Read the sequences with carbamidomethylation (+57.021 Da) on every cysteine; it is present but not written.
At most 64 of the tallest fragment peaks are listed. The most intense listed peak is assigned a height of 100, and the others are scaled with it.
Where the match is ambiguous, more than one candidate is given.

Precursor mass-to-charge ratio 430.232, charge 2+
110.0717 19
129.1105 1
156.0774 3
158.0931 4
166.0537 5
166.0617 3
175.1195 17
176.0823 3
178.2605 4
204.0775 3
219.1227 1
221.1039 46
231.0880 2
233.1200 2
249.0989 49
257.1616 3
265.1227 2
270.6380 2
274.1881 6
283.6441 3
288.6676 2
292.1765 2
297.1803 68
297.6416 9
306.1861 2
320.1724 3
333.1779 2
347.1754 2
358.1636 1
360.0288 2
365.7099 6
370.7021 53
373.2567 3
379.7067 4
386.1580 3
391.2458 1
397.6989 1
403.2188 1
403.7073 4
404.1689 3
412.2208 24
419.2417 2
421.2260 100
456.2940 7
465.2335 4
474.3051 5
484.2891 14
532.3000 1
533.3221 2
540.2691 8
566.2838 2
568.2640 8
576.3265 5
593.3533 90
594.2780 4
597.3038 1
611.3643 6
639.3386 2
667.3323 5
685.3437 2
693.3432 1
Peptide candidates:
  [-17.0265]-QHHTVVR: high, 98%
Elemental formula: C37H58N14O10
Theoretical neutral mass: 858.4460 Da
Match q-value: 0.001
Measured neutral mass: 858.449 Da
Marked peaks: prec-18^2+ = 421.23, y5-18 = 593.35, y5-18^2+ = 297.18, b2 = 249.10, a2 = 221.10, H immonium = 110.07, y1 = 175.12, b5-18 = 568.26, y4-18 = 456.29, y6-18^2+ = 365.71, y2 = 274.19, y5 = 611.36, y4 = 474.31, b6-18 = 667.33, y1-17 = 158.09, y3 = 373.26, y2-17 = 257.16, b3 = 386.16, y5^2+ = 306.19, b2-18 = 231.09, b6 = 685.34, a3 = 358.16

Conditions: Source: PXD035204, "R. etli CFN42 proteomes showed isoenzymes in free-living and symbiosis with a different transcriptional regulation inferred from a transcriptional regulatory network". The sample was obtained from Rhizobium etli CFN 42. Peptides were generated by digestion with trypsin. Data were collected with HCD fragmentation on LTQ.